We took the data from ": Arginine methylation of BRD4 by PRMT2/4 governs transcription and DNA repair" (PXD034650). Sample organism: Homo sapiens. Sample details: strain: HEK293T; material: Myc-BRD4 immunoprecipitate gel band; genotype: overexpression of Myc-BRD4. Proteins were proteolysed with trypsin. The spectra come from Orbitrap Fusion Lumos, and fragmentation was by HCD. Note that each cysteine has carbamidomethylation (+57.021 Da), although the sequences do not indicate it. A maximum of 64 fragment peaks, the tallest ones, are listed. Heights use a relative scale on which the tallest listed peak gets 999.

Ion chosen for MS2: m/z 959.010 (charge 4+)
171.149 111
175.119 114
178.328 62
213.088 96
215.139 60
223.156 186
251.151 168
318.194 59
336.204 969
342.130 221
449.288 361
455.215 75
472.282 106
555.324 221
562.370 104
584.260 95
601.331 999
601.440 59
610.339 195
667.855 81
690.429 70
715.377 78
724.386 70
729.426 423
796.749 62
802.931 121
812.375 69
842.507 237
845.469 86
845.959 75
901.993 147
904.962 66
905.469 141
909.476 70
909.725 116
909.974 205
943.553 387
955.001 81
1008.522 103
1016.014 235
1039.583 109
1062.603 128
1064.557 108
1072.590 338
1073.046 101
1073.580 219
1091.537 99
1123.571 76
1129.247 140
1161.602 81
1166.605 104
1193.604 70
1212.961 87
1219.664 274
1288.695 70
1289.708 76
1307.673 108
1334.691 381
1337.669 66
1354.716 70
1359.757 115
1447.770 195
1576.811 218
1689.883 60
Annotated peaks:
a2	171.149
y1	175.119
int(PD)	213.088
int(TL)	215.139
int(HI-CO)	223.156
int(HI)	251.151
b3-H2O	318.194
b3	336.204
int(PDE)	342.130
b4	449.288
int(PDEI)	455.215
y8++	472.282
b5	562.370
y5	601.331
y10++	610.339
y11++	667.855
b6	690.429
b19+++	715.377
y12++	724.386
y6	729.426
y7	842.507
y14++	845.469
b16++	901.993
y31++++	909.476
y31++++ iso1	909.725
y15++	909.974
y8	943.553
y17++	1016.014
b9	1062.603
y9	1072.590
y18++	1073.046
y30+++	1166.605
b21++	1193.604
y10	1219.664
b23++	1307.673
y11	1334.691
y23++	1337.669
b12	1359.757
y12	1447.770
y13	1576.811
y14	1689.883
ID: VVHIIQSREPSLKNSNPDEIEIDFETLKPS[Formyl]TLR (confidence 55%); else VVHIIQSREPSLKNSNPDEIEIDFETLKPST[Formyl]LR (confidence 35%); else anything else (confidence 10%)